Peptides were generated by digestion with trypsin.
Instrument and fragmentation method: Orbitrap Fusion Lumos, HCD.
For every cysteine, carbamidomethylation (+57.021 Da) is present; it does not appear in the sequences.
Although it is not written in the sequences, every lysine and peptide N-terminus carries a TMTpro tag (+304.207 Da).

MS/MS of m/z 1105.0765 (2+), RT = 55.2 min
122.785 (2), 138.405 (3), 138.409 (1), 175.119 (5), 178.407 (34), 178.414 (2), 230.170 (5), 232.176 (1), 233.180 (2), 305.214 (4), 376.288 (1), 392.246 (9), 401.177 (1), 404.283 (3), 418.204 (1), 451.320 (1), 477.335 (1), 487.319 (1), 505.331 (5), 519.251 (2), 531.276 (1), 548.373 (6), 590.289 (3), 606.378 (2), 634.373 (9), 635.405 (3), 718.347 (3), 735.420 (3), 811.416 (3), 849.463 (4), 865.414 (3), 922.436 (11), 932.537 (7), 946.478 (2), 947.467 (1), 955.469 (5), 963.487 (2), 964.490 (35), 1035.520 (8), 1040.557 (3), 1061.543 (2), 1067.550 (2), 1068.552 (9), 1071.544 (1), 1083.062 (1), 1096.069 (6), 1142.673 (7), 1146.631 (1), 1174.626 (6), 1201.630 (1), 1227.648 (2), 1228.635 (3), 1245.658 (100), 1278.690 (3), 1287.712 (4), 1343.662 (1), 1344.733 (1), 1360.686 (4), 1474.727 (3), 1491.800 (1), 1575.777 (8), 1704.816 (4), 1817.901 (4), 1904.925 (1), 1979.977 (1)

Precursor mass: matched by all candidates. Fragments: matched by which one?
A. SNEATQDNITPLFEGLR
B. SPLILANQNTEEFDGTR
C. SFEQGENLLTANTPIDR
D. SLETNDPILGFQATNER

D, namely SLETNDPILGFQATNER.

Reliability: almost certain
Identified fragments:
* 175.119 = y1
* 418.204 = y3
* 519.251 = y4
* 590.289 = y5
* 718.347 = y6
* 865.414 = y7
* 922.436 = y8
* 1035.520 = y9
* 1245.658 = y11
* 1360.686 = y12
* 1474.727 = y13
* 1575.777 = y14
* 1704.816 = y15
* 1817.901 = y16
* 392.246 = b1
* 505.331 = b2
* 634.373 = b3
* 735.420 = b4
* 849.463 = b5
* 964.490 = b6
* 1061.543 = b7
* 1174.626 = b8
* 1287.712 = b9
* 1344.733 = b10
* 1491.800 = b11
* 401.177 = y3-NH3
* 1227.648 = y11-H2O
* 1228.635 = y11-NH3
* 1343.662 = y12-NH3
* 487.319 = b2-H2O
* 946.478 = b6-H2O
* 947.467 = b6-NH3
* 477.335 = a2
* 606.378 = a3
* 1146.631 = a8
* 1096.069 = precursor-H2O^2+
* 305.214 = intact tag